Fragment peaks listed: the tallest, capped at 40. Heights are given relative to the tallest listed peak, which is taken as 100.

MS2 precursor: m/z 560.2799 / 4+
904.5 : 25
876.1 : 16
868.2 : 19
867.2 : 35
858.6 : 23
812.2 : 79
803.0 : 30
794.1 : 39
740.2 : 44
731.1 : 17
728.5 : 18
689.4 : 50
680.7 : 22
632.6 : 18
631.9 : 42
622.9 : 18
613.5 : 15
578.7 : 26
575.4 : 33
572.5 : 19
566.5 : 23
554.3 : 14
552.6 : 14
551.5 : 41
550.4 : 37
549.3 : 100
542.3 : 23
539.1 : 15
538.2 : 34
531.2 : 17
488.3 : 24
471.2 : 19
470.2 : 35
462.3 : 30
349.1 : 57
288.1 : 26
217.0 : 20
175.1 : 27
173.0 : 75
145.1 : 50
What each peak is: y1 +R = 175.1, y3 +SS = 349.1, y4 +I = 462.3, y5 +S = 549.3, y11(2+) = 575.4, y12(2+) +L = 631.9, y13(2+) +D = 689.4, y14(2+) +T = 740.2, y16(2+) +GS = 812.2, y17(2+) +Q = 876.1, b2 +TA = 173.0, b3 +D = 288.1, b5 +TV = 488.3, y5-H2O = 531.2, y9-H2O = 904.5, y11-H2O(2+) = 566.5, y12-H2O(2+) = 622.9, y14-H2O(2+) = 731.1, y16-H2O(2+) = 803.0, b5-H2O = 470.2, a2 = 145.1, y5 isotope = 550.4
Rank 1: TADTVQGSTDLARSNATSISSR 99%
Mods: none
Error: +0.9 ppm
Intensity explained: 67%
Bonds covered: 12 of 21
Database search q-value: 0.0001
Observed mass: 2237.090 Da
Stretches of unproven order: T1-A2, T4-V5, G7-S8, A12-T17

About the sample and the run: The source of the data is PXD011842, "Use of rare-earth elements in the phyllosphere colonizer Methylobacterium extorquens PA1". Sample source (organism): Methylorubrum extorquens PA1. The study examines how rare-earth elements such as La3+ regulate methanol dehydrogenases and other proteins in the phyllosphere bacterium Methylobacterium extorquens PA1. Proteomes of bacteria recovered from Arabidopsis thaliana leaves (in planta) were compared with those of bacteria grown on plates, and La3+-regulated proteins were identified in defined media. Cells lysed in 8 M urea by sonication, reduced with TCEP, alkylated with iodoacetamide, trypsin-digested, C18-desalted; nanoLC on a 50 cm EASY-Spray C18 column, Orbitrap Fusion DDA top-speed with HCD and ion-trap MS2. Digestion: trypsin. MS/MS on Orbitrap Fusion, fragmentation by HCD. Fragment tolerance: 0.5 m/z.